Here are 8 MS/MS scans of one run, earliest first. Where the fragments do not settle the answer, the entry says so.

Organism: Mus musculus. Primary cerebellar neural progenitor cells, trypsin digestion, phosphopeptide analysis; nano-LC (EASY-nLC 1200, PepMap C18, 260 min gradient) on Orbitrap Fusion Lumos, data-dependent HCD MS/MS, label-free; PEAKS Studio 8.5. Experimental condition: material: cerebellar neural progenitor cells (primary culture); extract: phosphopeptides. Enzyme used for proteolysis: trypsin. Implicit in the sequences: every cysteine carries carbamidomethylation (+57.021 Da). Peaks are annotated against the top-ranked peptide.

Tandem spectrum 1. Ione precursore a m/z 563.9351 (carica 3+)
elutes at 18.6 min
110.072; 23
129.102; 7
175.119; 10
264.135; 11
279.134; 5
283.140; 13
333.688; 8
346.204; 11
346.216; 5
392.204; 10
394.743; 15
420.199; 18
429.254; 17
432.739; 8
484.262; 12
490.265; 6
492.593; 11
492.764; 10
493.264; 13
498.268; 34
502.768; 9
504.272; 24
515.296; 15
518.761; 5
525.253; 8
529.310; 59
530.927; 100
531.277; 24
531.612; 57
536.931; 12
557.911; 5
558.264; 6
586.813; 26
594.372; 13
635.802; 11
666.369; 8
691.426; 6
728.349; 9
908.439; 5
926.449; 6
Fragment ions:
m/z 175.119: y1
m/z 529.310: y5
m/z 666.369: y6
m/z 333.688: y6^2+
m/z 432.739: y8^2+
m/z 635.802: y12^2+
m/z 283.140: b3
m/z 420.199: b4
m/z 502.768: y10-H3PO4^2+
m/z 586.813: y12-H3PO4^2+
m/z 728.349: b8-H3PO4
m/z 926.449: b10-H3PO4
m/z 392.204: a4
m/z 531.277: precursor-H3PO4^3+
m/z 558.264: precursor-NH3^3+
m/z 110.072: imm. H
Best hit: PGQHPAAS[Phospho]PTHPGTVR [0.90]
Modifications: phosphorylation on S8
Source protein: Kinesin-1 heavy chain (Kif5b, Q61768)
Neutral mass: 1688.783 Da

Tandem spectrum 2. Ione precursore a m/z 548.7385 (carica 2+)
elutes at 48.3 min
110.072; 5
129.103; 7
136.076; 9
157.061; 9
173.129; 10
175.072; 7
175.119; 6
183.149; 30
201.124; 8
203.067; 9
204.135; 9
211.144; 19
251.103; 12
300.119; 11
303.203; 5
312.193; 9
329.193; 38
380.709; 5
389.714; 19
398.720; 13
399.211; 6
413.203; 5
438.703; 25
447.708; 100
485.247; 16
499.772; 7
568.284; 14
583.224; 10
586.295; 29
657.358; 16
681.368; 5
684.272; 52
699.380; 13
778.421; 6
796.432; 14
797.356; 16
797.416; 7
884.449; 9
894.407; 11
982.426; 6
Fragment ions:
m/z 175.119: y1
m/z 329.193: y3
m/z 583.224: y5
m/z 684.272: y6
m/z 797.356: y7
m/z 894.407: y8
m/z 447.708: y8^2+
m/z 203.067: b2
m/z 300.119: b3
m/z 413.203: b4
m/z 485.247: y5-H3PO4
m/z 586.295: y6-H3PO4
m/z 699.380: y7-H3PO4
m/z 796.432: y8-H3PO4
m/z 398.720: y8-H3PO4^2+
m/z 438.703: y8-H2O^2+
m/z 175.072: a2
m/z 183.149: int. PL-CO
m/z 211.144: int. PL
m/z 312.193: int. PLT
Best hit: SDPLTSS[Phospho]PGR [0.90] or SDPLTS[Phospho]SPGR [0.10]
The peaks do not settle the modification site.
Modifications: phosphorylation on S7
Source protein: DNA replication licensing factor MCM2 (Mcm2, P97310)
Neutral mass: 1095.462 Da

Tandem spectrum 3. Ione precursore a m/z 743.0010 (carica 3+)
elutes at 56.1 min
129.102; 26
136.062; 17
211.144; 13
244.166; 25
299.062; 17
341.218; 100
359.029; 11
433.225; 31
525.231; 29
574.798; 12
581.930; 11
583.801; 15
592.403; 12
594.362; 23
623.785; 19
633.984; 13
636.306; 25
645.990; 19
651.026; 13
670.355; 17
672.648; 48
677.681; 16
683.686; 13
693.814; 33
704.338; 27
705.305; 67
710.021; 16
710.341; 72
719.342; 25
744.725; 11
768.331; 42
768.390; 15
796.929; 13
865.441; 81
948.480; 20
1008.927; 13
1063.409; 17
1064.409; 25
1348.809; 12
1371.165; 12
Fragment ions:
m/z 244.166: y2
m/z 341.218: y3
m/z 768.390: y8
m/z 865.441: y9
m/z 433.225: y9^2+
m/z 636.306: y12^2+
m/z 768.331: y14^2+
m/z 1008.927: y18^2+
m/z 705.305: y19^3+
m/z 211.144: b2
m/z 129.102: y1-H2O
m/z 948.480: y10-H3PO4
m/z 719.342: y14-H3PO4^2+
m/z 594.362: b6-H3PO4
m/z 710.341: precursor-H3PO4^3+
m/z 525.231: int. PPGSGE
Best hit: IPAKTT[Phospho]PS[Phospho]PKT[Phospho]PPGSGEPPK [0.70] or IPAKT[Phospho]TPS[Phospho]PKT[Phospho]PPGSGEPPK [0.15]
The peaks do not settle the modification site.
Source protein: Microtubule-associated protein tau (Mapt, P10637)
Neutral mass: 2225.981 Da

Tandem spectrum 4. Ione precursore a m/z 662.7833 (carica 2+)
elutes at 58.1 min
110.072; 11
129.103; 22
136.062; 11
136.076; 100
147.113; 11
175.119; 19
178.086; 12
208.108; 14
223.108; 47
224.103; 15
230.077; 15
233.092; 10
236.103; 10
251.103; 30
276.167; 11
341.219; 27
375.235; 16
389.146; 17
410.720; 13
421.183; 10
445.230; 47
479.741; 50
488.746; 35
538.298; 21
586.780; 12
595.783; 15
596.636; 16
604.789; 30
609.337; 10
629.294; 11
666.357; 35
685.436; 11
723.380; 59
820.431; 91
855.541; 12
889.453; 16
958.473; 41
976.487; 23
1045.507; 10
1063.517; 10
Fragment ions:
m/z 175.119: y1
m/z 276.167: y2
m/z 375.235: y3
m/z 538.298: y4
m/z 609.337: y5
m/z 666.357: y6
m/z 723.380: y7
m/z 820.431: y8
m/z 410.720: y8^2+
m/z 251.103: b2
m/z 889.453: y9-H3PO4
m/z 445.230: y9-H3PO4^2+
m/z 976.487: y10-H3PO4
m/z 488.746: y10-H3PO4^2+
m/z 1063.517: y11-H3PO4
m/z 233.092: b2-H2O
m/z 223.108: a2
m/z 136.076: imm. Y
Best hit: YSSS[Phospho]PGGAYVTR [0.99]
Modifications: phosphorylation on S4
Source protein: Vimentin (Vim, P20152)
Neutral mass: 1323.552 Da

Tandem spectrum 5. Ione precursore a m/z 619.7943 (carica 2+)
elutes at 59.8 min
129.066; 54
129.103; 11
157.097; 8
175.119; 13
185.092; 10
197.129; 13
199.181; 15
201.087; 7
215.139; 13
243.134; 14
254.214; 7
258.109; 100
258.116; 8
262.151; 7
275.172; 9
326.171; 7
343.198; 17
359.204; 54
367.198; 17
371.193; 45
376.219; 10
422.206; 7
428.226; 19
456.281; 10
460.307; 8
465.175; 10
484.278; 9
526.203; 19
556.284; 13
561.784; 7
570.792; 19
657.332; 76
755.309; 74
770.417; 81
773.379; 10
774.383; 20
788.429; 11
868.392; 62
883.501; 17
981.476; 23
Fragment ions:
m/z 175.119: y1
m/z 262.151: y2
m/z 359.204: y3
m/z 526.203: y4
m/z 755.309: y6
m/z 868.392: y7
m/z 981.476: y8
m/z 129.066: b2
m/z 258.109: b3
m/z 371.193: b4
m/z 484.278: b5
m/z 428.226: y4-H3PO4
m/z 556.284: y5-H3PO4
m/z 657.332: y6-H3PO4
m/z 770.417: y7-H3PO4
m/z 883.501: y8-H3PO4
m/z 343.198: a4
m/z 456.281: a5
m/z 157.097: int. PS-CO
m/z 185.092: int. PS
m/z 197.129: int. IT-H2O
m/z 201.087: int. AE
m/z 215.139: int. IT
m/z 243.134: int. EI
Best hit: GAEIITQS[Phospho]PSR [0.99]
Modifications: phosphorylation on S8
Source protein: Microtubule-associated protein 2 (Map2, P20357)
Neutral mass: 1237.574 Da

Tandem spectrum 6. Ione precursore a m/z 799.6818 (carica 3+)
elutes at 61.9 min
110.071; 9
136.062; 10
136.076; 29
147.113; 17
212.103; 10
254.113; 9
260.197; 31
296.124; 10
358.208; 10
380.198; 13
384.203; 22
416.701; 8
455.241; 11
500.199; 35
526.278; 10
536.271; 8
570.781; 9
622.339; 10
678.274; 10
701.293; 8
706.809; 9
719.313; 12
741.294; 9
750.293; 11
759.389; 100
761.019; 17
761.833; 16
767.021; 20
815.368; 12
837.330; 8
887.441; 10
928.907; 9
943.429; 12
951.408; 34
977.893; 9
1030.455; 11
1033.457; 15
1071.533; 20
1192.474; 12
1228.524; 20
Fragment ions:
m/z 147.113: y1
m/z 260.197: y2
m/z 759.389: y7
m/z 380.198: y7^2+
m/z 887.441: y8
m/z 1071.533: y10
m/z 536.271: y10^2+
m/z 384.203: b3
m/z 455.241: b4
m/z 526.278: b5
m/z 815.368: b8
m/z 943.429: b9
m/z 1030.455: b10
m/z 570.781: y11-H3PO4^2+
m/z 1228.524: b12-H3PO4
m/z 706.809: b14-H3PO4^2+
m/z 767.021: precursor-H3PO4^3+
m/z 500.199: int. PSEAD
m/z 110.071: imm. H
Best hit: FVHAADSSQSES[Phospho]PSQPSEADIK [0.98]
Modifications: phosphorylation on S12
Source protein: Nuclear factor 1 A-type (Nfia, Q02780)
Neutral mass: 2396.024 Da

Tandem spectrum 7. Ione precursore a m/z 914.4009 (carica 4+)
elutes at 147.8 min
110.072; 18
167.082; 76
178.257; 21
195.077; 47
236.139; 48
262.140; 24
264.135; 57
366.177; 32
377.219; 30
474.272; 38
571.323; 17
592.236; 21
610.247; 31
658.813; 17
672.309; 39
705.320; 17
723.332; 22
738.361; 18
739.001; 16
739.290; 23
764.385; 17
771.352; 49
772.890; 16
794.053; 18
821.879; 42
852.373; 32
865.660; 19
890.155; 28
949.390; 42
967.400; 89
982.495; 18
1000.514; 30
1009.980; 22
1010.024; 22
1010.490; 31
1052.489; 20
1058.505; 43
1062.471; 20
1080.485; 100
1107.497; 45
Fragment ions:
m/z 262.140: y2
m/z 982.495: y8
m/z 821.879: y14^2+
m/z 1107.497: y19^2+
m/z 366.177: b3
m/z 610.247: b5
m/z 723.332: b6
m/z 852.373: b7
m/z 967.400: b8
m/z 1080.485: b9
m/z 772.890: y14-H3PO4^2+
m/z 1009.980: y18-H3PO4^2+
m/z 1058.505: y19-H3PO4^2+
m/z 592.236: b5-H2O
m/z 705.320: b6-H2O
m/z 949.390: b8-H2O
m/z 1062.471: b9-H2O
m/z 672.309: b12-H3PO4^2+
m/z 1052.489: a9
m/z 110.072: imm. H
m/z 1010.490: y18-H3PO4^2+ iso1
Best hit: EVHDELEDLPS[Phospho]PPPPLS[Phospho]PPPTTS[Phospho]PHKQTEDK [0.65] or EVHDELEDLPS[Phospho]PPPPLS[Phospho]PPPT[Phospho]TSPHKQTEDK [0.10] or EVHDELEDLPS[Phospho]PPPPLS[Phospho]PPPTT[Phospho]SPHKQTEDK [0.10]
The peaks do not settle the modification site.
Source protein: Gephyrin (Gphn, Q8BUV3)
Neutral mass: 3653.574 Da

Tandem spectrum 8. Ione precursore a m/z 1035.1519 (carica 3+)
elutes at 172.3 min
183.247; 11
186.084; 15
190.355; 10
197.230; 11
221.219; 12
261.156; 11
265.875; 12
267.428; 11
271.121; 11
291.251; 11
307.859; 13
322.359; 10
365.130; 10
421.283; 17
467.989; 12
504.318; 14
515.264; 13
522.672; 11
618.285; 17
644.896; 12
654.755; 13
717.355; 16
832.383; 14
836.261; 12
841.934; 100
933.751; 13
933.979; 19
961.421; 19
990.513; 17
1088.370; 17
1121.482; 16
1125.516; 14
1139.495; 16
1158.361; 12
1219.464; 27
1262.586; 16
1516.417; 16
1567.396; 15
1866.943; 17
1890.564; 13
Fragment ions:
m/z 261.156: y2
m/z 618.285: y5
m/z 717.355: y6
m/z 832.383: y7
m/z 961.421: y8
m/z 1262.586: y11
m/z 841.934: y15^2+
m/z 1866.943: y17
m/z 933.979: y17^2+
m/z 990.513: y18^2+
m/z 1139.495: b11-H3PO4
m/z 1219.464: b11-H2O
m/z 421.283: int. PPLL
Best hit: HS[Phospho]SGEQETSTLPSPPLLTTVEDVNQDNK [0.30] or HSS[Phospho]GEQETSTLPSPPLLTTVEDVNQDNK [0.25] or HSSGEQETS[Phospho]TLPSPPLLTTVEDVNQDNK [0.20] or HSSGEQET[Phospho]STLPSPPLLTTVEDVNQDNK [0.10]
The peaks do not settle the modification site.
Source protein: Granule associated Rac and RHOG effector 1 (Garre1, Q8C5X1)
Neutral mass: 3102.434 Da